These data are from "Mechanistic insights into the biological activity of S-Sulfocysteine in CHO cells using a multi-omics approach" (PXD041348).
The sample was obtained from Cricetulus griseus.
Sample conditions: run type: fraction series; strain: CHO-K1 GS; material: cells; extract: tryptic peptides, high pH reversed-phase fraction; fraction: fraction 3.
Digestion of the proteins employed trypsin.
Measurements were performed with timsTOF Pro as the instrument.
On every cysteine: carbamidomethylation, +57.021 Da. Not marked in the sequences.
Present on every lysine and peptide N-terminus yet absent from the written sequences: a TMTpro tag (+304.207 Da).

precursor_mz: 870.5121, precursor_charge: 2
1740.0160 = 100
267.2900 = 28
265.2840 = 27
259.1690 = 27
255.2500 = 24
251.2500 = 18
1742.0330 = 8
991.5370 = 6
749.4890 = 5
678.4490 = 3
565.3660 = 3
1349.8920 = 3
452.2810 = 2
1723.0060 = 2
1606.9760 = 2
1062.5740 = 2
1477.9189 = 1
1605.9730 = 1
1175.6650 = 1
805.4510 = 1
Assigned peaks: y6 (991.5370) | y7 +A (1062.5740) | y8 +L (1175.6650) | b1 +F (452.2810) | b2 +I (565.3660) | b3 +L (678.4490) | b4 +A (749.4890) | b7 +PAK (1349.8920) | b8 +Q (1477.9189) | b9 +E (1606.9760) | precursor (1740.0160)
Peptide candidates:
* FILAPAKQED	good
Chemical formula: C68[13C]14H132N14[15N]4O22
Explained intensity: 48%
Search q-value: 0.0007
Observed mass: 1739.010 Da
Order not fixed by the main ion series: P5-K7